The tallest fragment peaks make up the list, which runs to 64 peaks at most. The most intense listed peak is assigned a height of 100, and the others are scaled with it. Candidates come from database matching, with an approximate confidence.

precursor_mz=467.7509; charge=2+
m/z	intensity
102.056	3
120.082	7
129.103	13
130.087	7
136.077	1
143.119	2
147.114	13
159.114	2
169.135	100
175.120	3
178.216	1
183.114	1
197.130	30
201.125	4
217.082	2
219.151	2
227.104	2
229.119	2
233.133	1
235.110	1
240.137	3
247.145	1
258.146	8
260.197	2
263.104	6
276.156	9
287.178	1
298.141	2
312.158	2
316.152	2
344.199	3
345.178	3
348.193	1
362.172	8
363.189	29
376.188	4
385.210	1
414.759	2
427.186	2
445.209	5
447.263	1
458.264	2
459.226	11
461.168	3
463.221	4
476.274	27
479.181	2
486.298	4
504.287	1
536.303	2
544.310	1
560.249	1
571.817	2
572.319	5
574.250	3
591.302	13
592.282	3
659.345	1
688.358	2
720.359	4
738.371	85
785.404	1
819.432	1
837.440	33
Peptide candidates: {"PVFDISEK": 0.99}
Modifications: none
Calculated mass: 933.4807 Da
Neutral mass: 933.487 Da
Order not shown by the fragments: none
Peak annotations:
- 147.114: y1+ +K
- 276.156: y2+ +E
- 363.189: y3+ +S
- 476.274: y4+ +I
- 591.302: y5+ +D
- 738.371: y6+ +F
- 837.440: y7+ +V
- 197.130: b2+ +PV
- 344.199: b3+ +F
- 459.226: b4+ +D
- 659.345: b6+ +IS
- 129.103: y1-H2O+
- 130.087: y1-NH3+
- 258.146: y2-H2O+
- 345.178: y3-H2O+
- 458.264: y4-H2O+
- 720.359: y6-H2O+
- 819.432: y7-H2O+
- 169.135: a2+
- 183.114: internal IS-H2O
- 201.125: internal IS
- 217.082: internal SE
- 219.151: internal VF-CO
- 229.119: internal DI
- 235.110: internal FD-CO
- 247.145: internal VF
- 263.104: internal FD
- 298.141: internal DIS-H2O
- 316.152: internal DIS
- 362.172: internal VFD
- 376.188: internal FDI
- 463.221: internal FDIS
- 102.056: Imm-E
- 120.082: Imm-F

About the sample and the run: Experimental condition: run type: standard; material: synthetic tryptic peptide pool. Mass spectrometer: Orbitrap Fusion ETD. Fragmentation method: HCD. The peptides are synthetic standards.